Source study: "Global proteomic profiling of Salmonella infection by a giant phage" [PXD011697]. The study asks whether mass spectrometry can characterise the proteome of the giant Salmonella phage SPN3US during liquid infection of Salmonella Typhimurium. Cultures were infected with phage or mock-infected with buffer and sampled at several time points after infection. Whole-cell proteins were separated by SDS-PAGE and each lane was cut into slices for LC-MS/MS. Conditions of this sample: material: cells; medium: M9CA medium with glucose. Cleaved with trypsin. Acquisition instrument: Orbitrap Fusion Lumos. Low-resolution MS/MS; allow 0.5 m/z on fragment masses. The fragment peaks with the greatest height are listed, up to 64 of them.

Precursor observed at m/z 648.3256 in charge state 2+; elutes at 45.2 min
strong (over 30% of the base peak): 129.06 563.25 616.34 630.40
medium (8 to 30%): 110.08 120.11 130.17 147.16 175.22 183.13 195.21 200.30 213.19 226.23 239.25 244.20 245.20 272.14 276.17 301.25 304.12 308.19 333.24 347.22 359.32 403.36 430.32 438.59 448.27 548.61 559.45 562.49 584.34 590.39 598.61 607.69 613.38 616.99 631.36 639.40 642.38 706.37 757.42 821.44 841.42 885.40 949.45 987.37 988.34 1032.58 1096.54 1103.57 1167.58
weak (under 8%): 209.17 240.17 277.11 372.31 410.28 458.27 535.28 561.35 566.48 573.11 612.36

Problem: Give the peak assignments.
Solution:
  120.11 immonium F
  175.22 y1
  183.13 b2-NH3
  200.30 b2
  347.22 b3
  359.32 y3
  430.32 y4
  458.27 b4-NH3
  559.45 y5
  561.35 b10^2
  584.34 y10^2
  590.39 b5
  639.40 precursor-H2O^2
  706.37 y6
  821.44 y7
  949.45 y8
  1096.54 y9
  1103.57 b10-H2O
  1167.58 y10

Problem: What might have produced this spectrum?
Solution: KAFQDM(ox)EAALR
Estimated probability: 99%

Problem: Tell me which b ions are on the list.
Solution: b2, b3, b5 and b10.

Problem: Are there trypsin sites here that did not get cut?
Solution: Cleavage was missed after K1, for a total of 1.

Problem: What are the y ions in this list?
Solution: y1, y3, y4, y5, y6, y7, y8, y9 and y10.

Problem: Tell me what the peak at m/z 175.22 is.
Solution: m/z 175.22 is y1: the last residue (R), charge 1+.